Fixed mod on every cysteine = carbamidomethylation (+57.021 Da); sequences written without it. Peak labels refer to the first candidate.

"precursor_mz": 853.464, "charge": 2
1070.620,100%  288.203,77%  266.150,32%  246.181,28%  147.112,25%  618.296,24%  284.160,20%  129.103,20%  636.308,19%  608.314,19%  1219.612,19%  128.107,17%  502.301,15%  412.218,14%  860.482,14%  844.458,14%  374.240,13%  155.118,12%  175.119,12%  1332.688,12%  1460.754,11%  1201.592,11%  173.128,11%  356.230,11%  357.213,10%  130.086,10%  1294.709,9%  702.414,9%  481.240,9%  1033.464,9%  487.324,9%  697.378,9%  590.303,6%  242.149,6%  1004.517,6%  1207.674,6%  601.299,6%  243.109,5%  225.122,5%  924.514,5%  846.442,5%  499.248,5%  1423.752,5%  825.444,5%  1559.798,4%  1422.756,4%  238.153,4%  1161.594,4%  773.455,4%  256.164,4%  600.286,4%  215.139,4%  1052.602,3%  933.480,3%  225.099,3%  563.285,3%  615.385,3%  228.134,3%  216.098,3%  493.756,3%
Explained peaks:
| m/z | ion |
|---|---|
| 147.112 | y1 |
| 246.181 | y2 |
| 374.240 | y3 |
| 487.324 | y4 |
| 615.385 | y5 |
| 702.414 | y6 |
| 773.455 | y7 |
| 860.482 | y8 |
| 1070.620 | y10 |
| 1207.674 | y11 |
| 1294.709 | y12 |
| 1422.756 | y13 |
| 284.160 | b2 |
| 412.218 | b3 |
| 499.248 | b4 |
| 636.308 | b5 |
| 846.442 | b7 |
| 933.480 | b8 |
| 1004.517 | b9 |
| 1219.612 | b11 |
| 1332.688 | b12 |
| 1460.754 | b13 |
| 1559.798 | b14 |
| 129.103 | y1-H2O |
| 130.086 | y1-NH3 |
| 356.230 | y3-H2O |
| 357.213 | y3-NH3 |
| 1052.602 | y10-H2O |
| 266.150 | b2-H2O |
| 481.240 | b4-H2O |
| 618.296 | b5-H2O |
| 493.756 | b9-H2O(2+) |
| 1201.592 | b11-H2O |
| 601.299 | b11-H2O(2+) |
| 128.107 | a1 |
| 256.164 | a2 |
| 608.314 | a5 |
| 844.458 | parent-H2O(2+) |
| 216.098 | int QS |
| 225.099 | int SH |
| 228.134 | int QV |
| 242.149 | int QI |
| 1423.752 | y13+i |
Proposed peptide: [Acetyl]-LQQSHPLSASQIQVK
Match probability: 0.85
PTMs: acetylation on the N-terminus | Share of listed intensity explained: 75% | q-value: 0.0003 | Organism: Mus musculus

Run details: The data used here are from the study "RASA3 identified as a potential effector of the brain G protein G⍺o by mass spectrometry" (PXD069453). The sample was prepared from Mus musculus. Recorded for this sample: material: whole brain lysate immunoprecipitate; treatment: control IgG IP; extract: gel plug in-gel tryptic digest. The protease here was trypsin. The mass spectrometer used for acquisition was Q Exactive Plus.